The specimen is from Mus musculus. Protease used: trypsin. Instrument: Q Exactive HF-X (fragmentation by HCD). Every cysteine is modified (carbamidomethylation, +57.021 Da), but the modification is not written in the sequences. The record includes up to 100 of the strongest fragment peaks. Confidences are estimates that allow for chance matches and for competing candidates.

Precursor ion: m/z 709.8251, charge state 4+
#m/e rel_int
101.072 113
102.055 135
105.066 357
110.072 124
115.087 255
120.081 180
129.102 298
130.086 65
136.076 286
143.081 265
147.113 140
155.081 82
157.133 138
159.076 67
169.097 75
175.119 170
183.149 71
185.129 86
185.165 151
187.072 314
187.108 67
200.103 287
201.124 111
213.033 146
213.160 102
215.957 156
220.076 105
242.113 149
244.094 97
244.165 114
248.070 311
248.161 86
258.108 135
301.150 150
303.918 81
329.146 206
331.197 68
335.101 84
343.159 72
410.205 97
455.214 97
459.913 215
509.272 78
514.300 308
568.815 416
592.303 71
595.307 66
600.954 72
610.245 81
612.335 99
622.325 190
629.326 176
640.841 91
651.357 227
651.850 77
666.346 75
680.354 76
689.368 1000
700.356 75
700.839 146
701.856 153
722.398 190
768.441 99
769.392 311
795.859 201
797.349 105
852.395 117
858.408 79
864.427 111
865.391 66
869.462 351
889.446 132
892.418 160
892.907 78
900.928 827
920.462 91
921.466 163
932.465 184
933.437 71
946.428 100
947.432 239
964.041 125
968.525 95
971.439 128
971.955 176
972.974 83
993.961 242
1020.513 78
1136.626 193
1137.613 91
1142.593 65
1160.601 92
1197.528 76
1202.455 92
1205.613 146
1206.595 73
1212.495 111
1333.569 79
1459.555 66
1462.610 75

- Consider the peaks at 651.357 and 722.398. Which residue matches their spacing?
  Subtraction gives 71.041, which matches the residue mass of alanine (A) (71.037).

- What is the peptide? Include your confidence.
  SCSMELHGEGNQEPGSPAVFAHPLER [0.99]

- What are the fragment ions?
  y1+ = 175.119; y4+ = 514.300; y5+ = 651.357; y6+ = 722.398; y7+ = 869.462; y8+ = 968.525; y10+ = 1136.626; y10++ = 568.815; y11++ = 612.335; y12++ = 640.841; y13++ = 689.368; y13+++ = 459.913; b2+ = 248.070; b3+ = 335.101; b11+ = 1202.455; b13+ = 1459.555; y13-H2O++ = 680.354; a2+ = 220.076; int. PGS = 242.113; int. GEG = 244.094; int. PGSPA = 410.205; int. PGSPAV = 509.272; immonium Q = 101.072; immonium E = 102.055; immonium H = 110.072; immonium F = 120.081

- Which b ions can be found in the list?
  b2, b3, b11 and b13.